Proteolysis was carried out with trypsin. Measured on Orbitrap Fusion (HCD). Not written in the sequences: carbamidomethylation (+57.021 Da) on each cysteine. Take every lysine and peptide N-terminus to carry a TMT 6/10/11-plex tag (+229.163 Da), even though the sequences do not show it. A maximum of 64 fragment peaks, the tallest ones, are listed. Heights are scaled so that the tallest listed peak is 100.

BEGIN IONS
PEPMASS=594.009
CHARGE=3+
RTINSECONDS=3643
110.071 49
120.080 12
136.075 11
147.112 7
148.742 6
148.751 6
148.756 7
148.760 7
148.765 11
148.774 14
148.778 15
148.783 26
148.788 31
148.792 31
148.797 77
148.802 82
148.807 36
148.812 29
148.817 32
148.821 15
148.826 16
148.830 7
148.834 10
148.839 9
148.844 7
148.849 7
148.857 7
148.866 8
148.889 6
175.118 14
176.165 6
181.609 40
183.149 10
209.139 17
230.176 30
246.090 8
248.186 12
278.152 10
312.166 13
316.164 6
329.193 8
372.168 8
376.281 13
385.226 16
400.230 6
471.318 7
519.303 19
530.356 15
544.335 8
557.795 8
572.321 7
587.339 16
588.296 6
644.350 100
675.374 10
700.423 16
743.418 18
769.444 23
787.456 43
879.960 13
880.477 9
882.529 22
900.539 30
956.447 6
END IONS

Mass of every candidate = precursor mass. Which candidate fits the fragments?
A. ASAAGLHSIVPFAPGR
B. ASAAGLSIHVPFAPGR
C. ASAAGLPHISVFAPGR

Best fit: B
b and y ions matched in the spectrum: 8 for A, 11 for B and 5 for C.

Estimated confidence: very high
Fragment annotation:
175.118	y1
329.193	y3
400.230	y4
644.350	y6
743.418	y7
880.477	y8
587.339	b5
700.423	b6
787.456	b7
900.539	b8
519.303	b9^2
312.166	y3-17
769.444	b7-18
882.529	b8-18
316.164	internal-PFA
110.071	imm(H)
120.080	imm(F)